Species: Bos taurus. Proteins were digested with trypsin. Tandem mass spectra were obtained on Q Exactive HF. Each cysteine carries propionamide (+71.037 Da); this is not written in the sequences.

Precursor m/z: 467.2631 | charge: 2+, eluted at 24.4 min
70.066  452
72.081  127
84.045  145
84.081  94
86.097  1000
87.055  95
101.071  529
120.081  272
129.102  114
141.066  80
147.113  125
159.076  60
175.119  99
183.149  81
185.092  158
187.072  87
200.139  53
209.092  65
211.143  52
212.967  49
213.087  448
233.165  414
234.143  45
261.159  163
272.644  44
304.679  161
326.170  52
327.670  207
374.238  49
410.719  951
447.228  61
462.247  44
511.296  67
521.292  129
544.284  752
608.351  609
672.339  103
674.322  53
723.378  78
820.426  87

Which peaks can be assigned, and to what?
70.066 → imm P
84.081 → imm K-NH3
86.097 → imm L/I
87.055 → imm N
129.102 → y1-H2O
147.113 → y1
183.149 → a2
185.092 → int PD-CO
211.143 → b2
213.087 → int PD
304.679 → y5(2+)
326.170 → b3
374.238 → y3
410.719 → y7(2+)
462.247 → int PHNL
511.296 → y4
608.351 → y5
674.322 → b6
723.378 → y6
820.426 → y7

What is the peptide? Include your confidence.
IPDPHNLK (99%)